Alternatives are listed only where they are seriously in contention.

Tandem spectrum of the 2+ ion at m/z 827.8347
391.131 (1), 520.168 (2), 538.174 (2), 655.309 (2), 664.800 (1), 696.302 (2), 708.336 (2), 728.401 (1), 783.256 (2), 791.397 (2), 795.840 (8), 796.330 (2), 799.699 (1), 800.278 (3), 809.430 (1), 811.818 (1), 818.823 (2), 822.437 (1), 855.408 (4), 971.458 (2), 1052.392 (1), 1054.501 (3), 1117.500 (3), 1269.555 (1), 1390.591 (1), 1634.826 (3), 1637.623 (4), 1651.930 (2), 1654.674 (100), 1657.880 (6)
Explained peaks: y5 708.34, y6 +F 855.41, y8 +FD 1117.50, y11 +GSE 1390.59, b5 538.17, b7 +FD 800.28, b4-H2O 391.13, b5-H2O 520.17, p-CH4SO++ 795.84, p 1654.67
Sequence: M(+31.99)TGSEFDFEEM(+15.99)KR (prob. 40%); or another sequence or form (prob. 60%)
Precursor neutral mass: 1653.655 Da

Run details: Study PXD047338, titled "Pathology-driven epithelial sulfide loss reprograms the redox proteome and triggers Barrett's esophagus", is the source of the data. Sample species: Homo sapiens. Sample details: material: esophageal biopsy. Proteins were cut into peptides with trypsin. Tandem mass spectra were obtained on timsTOF Pro 2.